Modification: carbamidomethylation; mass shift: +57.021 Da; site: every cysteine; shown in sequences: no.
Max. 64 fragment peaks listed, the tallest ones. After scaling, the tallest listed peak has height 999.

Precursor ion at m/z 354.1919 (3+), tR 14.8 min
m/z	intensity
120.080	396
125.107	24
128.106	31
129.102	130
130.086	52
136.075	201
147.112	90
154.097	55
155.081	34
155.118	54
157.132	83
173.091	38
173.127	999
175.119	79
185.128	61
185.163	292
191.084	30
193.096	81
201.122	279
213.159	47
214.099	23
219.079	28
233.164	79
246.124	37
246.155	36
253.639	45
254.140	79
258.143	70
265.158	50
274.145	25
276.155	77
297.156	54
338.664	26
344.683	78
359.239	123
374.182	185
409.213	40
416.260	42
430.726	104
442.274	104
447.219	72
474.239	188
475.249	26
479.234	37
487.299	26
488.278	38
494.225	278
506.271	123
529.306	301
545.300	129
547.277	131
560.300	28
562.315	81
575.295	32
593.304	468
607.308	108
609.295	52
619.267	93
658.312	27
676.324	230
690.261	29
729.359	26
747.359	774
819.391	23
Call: LSIAEERDK, probability 99%
Monoisotopic mass: 1059.5560 Da
Error: -2.0 ppm
Explained intensity: 44%
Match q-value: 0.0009
Source protein: Small ribosomal subunit protein eS4 (rps-4, Q9N3X2)
Location: 245-253
Organism: Caenorhabditis elegans
Marked peaks: 129.102: y1-H2O, 130.086: y1-NH3, 147.112: y1, 157.132: internal IA-CO, 173.127: a2, 185.128: internal IA, 201.122: b2, 274.145: y4^2+, 338.664: y5^2+, 374.182: y6^2+, 430.726: y7^2+, 474.239: y8^2+, 547.277: y4, 658.312: y5-H2O, 676.324: y5, 747.359: y6

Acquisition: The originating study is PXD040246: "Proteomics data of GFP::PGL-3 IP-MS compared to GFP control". Species of origin: Caenorhabditis elegans. The sample: material: embryos; treatment: heat stress (26 °C); extract: GFP-Trap immunoprecipitation. Digestion was done with trypsin. The fragmentation method was HCD, and the measurements were made on Orbitrap Exploris 480.